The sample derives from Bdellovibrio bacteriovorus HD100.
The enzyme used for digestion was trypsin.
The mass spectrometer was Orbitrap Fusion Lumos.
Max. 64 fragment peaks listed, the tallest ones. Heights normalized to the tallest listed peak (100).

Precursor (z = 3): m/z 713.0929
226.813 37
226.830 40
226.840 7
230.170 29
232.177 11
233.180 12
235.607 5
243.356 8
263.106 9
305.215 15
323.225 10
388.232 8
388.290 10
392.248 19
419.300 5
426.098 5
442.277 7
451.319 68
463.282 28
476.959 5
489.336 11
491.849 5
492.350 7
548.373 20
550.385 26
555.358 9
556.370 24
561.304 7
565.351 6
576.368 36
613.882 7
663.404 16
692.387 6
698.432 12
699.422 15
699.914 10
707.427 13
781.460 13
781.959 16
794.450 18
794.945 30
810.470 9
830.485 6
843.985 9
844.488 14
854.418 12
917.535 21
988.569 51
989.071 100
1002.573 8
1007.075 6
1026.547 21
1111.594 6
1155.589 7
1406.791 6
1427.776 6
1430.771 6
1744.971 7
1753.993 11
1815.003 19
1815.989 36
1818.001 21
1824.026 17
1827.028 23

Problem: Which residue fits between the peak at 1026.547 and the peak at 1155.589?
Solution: The gap is 129.042, which matches glutamate (E), residue mass 129.043.

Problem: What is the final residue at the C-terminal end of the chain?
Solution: Lysine, i.e. K.

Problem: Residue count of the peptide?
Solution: Residues: 11.

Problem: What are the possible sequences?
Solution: [TMTpro]-SAISFTDEK[TMTpro]VK[TMTpro] - 0.99

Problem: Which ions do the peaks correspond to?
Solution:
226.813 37 ?
226.830 40 ?
226.840 7 ?
230.170 29 ?
232.177 11 ?
233.180 12 ?
235.607 5 ?
243.356 8 ?
263.106 9 ?
305.215 15 cleaved tag
323.225 10 ?
388.232 8 ?
388.290 10 ?
392.248 19 b1
419.300 5 ?
426.098 5 ?
442.277 7 ?
451.319 68 y1
463.282 28 b2
476.959 5 ?
489.336 11 ?
491.849 5 y3^2+
492.350 7 ?
548.373 20 a3
550.385 26 y2
555.358 9 ?
556.370 24 y4^2+
561.304 7 ?
565.351 6 ?
576.368 36 b3
613.882 7 y5^2+
663.404 16 b4
692.387 6 ?
698.432 12 ?
699.422 15 ?
699.914 10 ?
707.427 13 precursor-17^3+
781.460 13 y8^2+
781.959 16 y8^2+ isotope
794.450 18 b9^2+
794.945 30 b9^2+ isotope
810.470 9 b5
830.485 6 ?
843.985 9 b10^2+
844.488 14 b10^2+ isotope
854.418 12 ?
917.535 21 ?
988.569 51 ?
989.071 100 ?
1002.573 8 ?
1007.075 6 ?
1026.547 21 b7
1111.594 6 ?
1155.589 7 b8
1406.791 6 ?
1427.776 6 ?
1430.771 6 ?
1744.971 7 ?
1753.993 11 ?
1815.003 19 ?
1815.989 36 ?
1818.001 21 ?
1824.026 17 ?
1827.028 23 ?